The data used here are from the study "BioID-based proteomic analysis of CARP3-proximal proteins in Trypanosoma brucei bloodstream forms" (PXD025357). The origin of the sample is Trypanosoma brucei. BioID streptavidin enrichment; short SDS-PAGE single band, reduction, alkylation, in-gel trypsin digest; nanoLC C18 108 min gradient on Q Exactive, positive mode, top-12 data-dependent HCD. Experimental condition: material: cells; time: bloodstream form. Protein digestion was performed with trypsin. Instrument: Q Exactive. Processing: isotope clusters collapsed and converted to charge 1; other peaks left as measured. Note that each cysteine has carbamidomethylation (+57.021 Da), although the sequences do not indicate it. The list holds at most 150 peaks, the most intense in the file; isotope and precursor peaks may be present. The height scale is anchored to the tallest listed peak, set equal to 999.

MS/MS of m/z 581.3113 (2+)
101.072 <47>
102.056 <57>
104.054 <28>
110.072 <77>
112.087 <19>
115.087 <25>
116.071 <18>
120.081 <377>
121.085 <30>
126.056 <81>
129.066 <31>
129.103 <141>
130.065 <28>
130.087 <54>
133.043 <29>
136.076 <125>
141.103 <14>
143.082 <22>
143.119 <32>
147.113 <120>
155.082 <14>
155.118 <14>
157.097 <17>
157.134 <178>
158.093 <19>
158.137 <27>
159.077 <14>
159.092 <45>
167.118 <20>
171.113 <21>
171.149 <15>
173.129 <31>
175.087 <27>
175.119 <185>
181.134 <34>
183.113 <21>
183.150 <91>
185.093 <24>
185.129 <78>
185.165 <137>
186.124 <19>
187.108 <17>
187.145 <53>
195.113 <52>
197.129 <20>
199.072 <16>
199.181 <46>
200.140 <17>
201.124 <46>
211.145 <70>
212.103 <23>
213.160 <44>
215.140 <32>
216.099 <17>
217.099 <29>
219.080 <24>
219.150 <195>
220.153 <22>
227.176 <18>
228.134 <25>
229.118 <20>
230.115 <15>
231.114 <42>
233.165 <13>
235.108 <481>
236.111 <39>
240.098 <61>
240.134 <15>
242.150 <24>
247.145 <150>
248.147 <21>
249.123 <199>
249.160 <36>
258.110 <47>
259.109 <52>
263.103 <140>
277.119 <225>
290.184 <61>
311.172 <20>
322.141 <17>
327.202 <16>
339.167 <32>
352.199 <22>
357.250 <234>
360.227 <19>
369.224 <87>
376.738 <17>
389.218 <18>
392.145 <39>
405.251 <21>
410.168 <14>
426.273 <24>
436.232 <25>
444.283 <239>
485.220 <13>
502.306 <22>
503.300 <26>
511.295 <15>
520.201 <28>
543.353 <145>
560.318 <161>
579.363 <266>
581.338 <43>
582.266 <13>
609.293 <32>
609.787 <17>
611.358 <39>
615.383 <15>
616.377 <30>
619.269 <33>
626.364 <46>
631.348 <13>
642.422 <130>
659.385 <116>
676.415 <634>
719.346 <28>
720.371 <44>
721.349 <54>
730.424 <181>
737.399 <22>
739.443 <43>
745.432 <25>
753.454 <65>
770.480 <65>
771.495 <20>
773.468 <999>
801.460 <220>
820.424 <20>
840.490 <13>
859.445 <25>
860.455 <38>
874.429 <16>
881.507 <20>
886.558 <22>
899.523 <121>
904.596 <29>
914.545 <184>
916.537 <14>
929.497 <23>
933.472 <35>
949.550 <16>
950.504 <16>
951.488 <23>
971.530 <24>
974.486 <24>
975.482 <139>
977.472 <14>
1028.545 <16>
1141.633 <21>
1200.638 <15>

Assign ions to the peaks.
235.108: a2
120.081: imm. F
444.283: y4
357.250: y3
543.353: y5
129.103: y1-H2O
263.103: b2
642.422: y6
899.523: y8
147.113: y1
753.454: y7-NH3
770.480: y7
102.056: imm. E
130.087: y1-NH3
101.072: imm. Q
236.111: a2 13C
392.145: b3
619.269: b5
121.085: imm. F 13C
520.201: b4
426.273: y4-H2O
881.507: y8-H2O
376.738: y7-H2O++
327.202: int QVV

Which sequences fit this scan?
DFEQVVSPLK
P(correct): 99%
Other candidates: nothing close

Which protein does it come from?
Nucleoporin (Tb11.02.0270, Q386P3), residues 322 to 331.

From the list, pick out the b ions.
b2, b3, b4 and b5.